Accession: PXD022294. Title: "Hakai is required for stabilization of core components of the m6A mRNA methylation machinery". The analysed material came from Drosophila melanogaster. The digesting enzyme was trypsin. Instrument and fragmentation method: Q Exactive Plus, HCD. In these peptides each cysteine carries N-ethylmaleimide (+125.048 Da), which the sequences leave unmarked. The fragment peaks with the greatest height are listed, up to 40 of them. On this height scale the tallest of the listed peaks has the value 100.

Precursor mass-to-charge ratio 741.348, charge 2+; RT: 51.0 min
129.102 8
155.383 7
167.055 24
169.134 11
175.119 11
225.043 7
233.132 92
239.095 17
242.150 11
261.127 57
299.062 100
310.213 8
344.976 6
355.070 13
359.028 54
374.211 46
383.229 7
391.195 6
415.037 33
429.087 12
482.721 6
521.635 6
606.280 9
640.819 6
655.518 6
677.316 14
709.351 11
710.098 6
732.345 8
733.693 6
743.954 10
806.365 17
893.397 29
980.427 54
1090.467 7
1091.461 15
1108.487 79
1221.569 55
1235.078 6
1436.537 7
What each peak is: 175.119 = y1; 233.132 = a2; 242.150 = internal-IQ; 261.127 = b2; 310.213 = b3-CH4SO; 374.211 = b3; 391.195 = y3; 606.280 = y5; 677.316 = y6; 709.351 = prec-CH4SO++; 732.345 = prec-H2O++; 806.365 = y7; 893.397 = y8; 980.427 = y9; 1090.467 = y10-H2O; 1091.461 = y10-NH3; 1108.487 = y10; 1221.569 = y11
Likeliest peptide: M[+15.9949]IIQSSEANTSER (confidence 0.99)
PTMs: oxidation on M1; Molecular formula: C58H100N18O25S; Monoisotopic mass: 1480.6828 Da; Share of listed intensity explained: 60%; Precursor neutral mass: 1480.681 Da; Order not shown by the fragments: M1-I2, N9-T10, S11-E12